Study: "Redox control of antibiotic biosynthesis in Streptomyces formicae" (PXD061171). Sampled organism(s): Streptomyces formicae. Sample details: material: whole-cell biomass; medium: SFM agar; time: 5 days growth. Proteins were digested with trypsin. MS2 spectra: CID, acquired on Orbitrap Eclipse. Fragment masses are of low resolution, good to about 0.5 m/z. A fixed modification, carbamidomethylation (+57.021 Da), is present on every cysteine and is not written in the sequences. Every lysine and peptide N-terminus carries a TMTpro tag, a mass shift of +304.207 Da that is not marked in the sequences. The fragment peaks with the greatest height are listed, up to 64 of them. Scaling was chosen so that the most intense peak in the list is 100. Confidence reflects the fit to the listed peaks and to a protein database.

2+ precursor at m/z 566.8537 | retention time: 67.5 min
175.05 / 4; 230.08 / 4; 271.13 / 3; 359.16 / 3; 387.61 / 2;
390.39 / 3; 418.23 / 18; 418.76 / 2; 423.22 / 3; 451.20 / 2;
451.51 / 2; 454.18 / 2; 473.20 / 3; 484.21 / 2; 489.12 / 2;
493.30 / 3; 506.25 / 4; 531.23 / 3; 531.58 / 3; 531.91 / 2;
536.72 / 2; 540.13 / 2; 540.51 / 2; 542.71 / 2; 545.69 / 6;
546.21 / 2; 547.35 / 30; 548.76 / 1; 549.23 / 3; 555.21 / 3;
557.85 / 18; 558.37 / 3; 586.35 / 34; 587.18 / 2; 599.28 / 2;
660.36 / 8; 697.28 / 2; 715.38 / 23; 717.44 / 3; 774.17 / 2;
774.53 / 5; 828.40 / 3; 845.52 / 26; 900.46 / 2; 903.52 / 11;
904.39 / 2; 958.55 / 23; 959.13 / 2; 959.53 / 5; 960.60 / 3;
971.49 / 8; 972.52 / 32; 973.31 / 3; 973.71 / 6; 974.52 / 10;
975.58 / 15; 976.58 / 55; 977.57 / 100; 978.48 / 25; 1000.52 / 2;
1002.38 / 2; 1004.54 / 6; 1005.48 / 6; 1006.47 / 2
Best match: IELGGAIR - near certain, 99%
Precursor mass error: -0.7 ppm; Share of listed intensity explained: 36%; Backbone bonds with an ion: 7 of 7; Protein match: Aspartyl-tRNA(Asn) amidotransferase subunit A, Glutamyl-tRNA(Gln) amidotransferase subunit A (KY5_5183, A0A291QER3); Protein's organism: Streptomyces formicae; Residues the ladder does not order: none
Fragment ions: 175.05: y1, 359.16: y3, 473.20: y5, 586.35: y6, 715.38: y7, 418.23: b1, 547.35: b2, 660.36: b3, 717.44: b4, 774.53: b5, 845.52: b6, 958.55: b7, 271.13: y2-NH3, 390.39: a1, 557.85: precursor-H2O++, 587.18: y6 iso1